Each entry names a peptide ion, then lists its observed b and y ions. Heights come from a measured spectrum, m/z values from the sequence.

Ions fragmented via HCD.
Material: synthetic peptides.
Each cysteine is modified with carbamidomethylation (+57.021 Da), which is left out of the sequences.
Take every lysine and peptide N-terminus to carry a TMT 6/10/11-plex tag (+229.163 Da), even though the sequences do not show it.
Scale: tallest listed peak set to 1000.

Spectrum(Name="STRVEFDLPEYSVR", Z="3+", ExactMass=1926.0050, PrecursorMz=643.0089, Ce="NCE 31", data=[(175.119, 150, "y1"), (274.187, 10, "y2"), (287.679, 50, "b3²⁺"), (375.693, 100, "y6²⁺"), (401.735, 130, "b5²⁺"), (475.269, 30, "b6²⁺"), (524.283, 160, "y4"), (532.782, 1000, "b7²⁺"), (589.324, 190, "b8²⁺"), (637.851, 40, "b9²⁺"), (653.325, 30, "y5"), (702.372, 350, "b10²⁺"), (750.378, 280, "y6"), (783.904, 110, "b11²⁺"), (827.420, 170, "b12²⁺"), (863.462, 360, "y7"), (876.954, 50, "b13²⁺"), (978.489, 40, "y8"), (1064.557, 30, "b7"), (1125.557, 50, "y9"), (1177.641, 30, "b8")])

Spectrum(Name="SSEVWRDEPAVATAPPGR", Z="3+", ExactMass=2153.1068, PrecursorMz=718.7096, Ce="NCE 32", data=[(175.119, 190, "y1"), (213.627, 40, "y4²⁺"), (317.202, 60, "b1"), (329.193, 40, "y3"), (404.234, 20, "b2"), (426.246, 280, "y4"), (468.767, 40, "y10²⁺"), (487.766, 140, "b6²⁺"), (497.283, 150, "y5"), (533.277, 140, "b3"), (545.280, 460, "b7²⁺"), (598.331, 130, "y6"), (609.801, 1000, "b8²⁺"), (632.345, 170, "b4"), (658.328, 20, "b9²⁺"), (668.852, 30, "y13²⁺"), (669.368, 220, "y7"), (693.846, 150, "b10²⁺"), (743.380, 160, "b11²⁺"), (761.892, 30, "y14²⁺"), (768.436, 70, "y8"), (778.899, 120, "b12²⁺"), (811.426, 130, "y15²⁺"), (818.425, 60, "b5"), (829.423, 150, "b13²⁺"), (839.473, 20, "y9"), (864.941, 230, "b14²⁺"), (919.463, 20, "y17²⁺"), (936.526, 340, "y10"), (990.505, 50, "b17²⁺"), (1180.596, 40, "y12")])

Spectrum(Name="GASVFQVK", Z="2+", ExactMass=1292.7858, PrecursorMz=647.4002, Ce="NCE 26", data=[(287.192, 160, "b1"), (358.229, 330, "b2"), (376.276, 1000, "y1"), (445.261, 270, "b3"), (475.344, 440, "y2"), (544.329, 760, "b4"), (603.403, 420, "y3"), (691.398, 460, "b5"), (750.471, 720, "y4"), (819.456, 460, "b6"), (849.540, 80, "y5"), (918.525, 600, "b7"), (936.572, 380, "y6"), (1007.609, 140, "y7")])

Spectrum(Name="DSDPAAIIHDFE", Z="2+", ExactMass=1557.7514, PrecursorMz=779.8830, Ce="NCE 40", data=[(148.060, 20, "y1"), (295.129, 10, "y2"), (345.197, 80, "b1"), (432.229, 50, "b2"), (547.256, 1000, "b3"), (632.822, 40, "b10²⁺"), (644.309, 60, "b4"), (660.299, 20, "y5"), (715.346, 360, "b5"), (786.383, 990, "b6"), (899.467, 430, "b7"), (1012.551, 130, "b8")])

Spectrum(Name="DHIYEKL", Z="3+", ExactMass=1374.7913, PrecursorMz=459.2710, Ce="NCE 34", data=[(132.102, 40, "y1"), (241.632, 150, "b2²⁺"), (298.174, 80, "b3²⁺"), (345.197, 210, "b1"), (379.705, 40, "b4²⁺"), (444.227, 40, "b5²⁺"), (482.256, 1000, "b2"), (489.360, 250, "y2"), (516.308, 20, "y6²⁺"), (595.340, 150, "b3"), (618.402, 230, "y3"), (781.466, 270, "y4"), (894.550, 10, "y5")])

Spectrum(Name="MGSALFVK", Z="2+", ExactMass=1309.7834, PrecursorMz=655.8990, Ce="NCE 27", data=[(361.211, 670, "b1"), (376.276, 1000, "y1"), (418.232, 190, "b2"), (475.344, 480, "y2"), (505.264, 260, "b3"), (576.301, 430, "b4"), (622.413, 570, "y3"), (689.385, 510, "b5"), (735.497, 330, "y4"), (806.534, 160, "y5"), (836.454, 390, "b6"), (893.566, 120, "y6"), (935.522, 300, "b7"), (950.587, 370, "y7")])

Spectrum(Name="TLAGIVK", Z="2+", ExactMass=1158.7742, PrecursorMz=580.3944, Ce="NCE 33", data=[(331.218, 950, "b1"), (376.276, 1000, "y1"), (444.302, 780, "b2"), (475.344, 770, "y2"), (515.339, 740, "b3"), (572.361, 550, "b4"), (588.428, 200, "y3"), (645.450, 920, "y4"), (685.445, 620, "b5"), (716.487, 830, "y5"), (784.513, 390, "b6"), (829.571, 580, "y6")])